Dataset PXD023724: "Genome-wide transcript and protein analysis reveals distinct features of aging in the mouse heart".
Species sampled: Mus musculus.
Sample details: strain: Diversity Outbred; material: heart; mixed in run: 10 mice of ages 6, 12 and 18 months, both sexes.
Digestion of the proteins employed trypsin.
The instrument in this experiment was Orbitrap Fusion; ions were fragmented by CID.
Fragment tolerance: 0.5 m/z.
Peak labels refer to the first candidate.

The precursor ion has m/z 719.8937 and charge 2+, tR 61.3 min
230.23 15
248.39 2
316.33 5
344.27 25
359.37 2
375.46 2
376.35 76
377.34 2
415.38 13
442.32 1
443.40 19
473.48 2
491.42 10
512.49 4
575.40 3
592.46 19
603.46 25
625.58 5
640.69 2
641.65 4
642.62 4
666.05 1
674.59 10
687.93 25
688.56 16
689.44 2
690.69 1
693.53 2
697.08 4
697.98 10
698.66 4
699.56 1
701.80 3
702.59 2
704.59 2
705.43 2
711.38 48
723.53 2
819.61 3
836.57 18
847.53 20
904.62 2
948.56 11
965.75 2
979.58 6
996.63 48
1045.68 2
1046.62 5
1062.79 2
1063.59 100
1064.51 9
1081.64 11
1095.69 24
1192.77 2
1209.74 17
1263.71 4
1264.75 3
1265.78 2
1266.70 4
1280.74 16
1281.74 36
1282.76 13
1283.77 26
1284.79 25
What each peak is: a(1) (316.33); b(1) (344.27); y(1) (376.35); y(1) isotope (377.34); a(2) (415.38); b(2) (443.40); y(2) (491.42); y(3) (592.46); b(3) (603.46); y(4)-H2O (705.43); precursor-H2O++ (711.38); y(4) (723.53); y(5) (836.57); b(5) (847.53); b(6) (948.56); y(6)-NH3 (979.58); y(6) (996.63); b(7)-NH3 (1046.62); b(7) (1063.59); b(7) isotope (1064.51); y(7) (1095.69)
Best hit: [+229.1629]-NVC[+57.0215]LMTDK[+229.1629]
Chance of being right: 0.99
Formula: C55[13C]8H109N13[15N]2O18S2; Calculated monoisotopic mass: 1437.7726 Da; Intensity explained: 62%; Source protein: Hydroxyacid-oxoacid transhydrogenase, mitochondrial (Adhfe1, Q8R0N6); Location: 73-80; Stretches of unproven order: none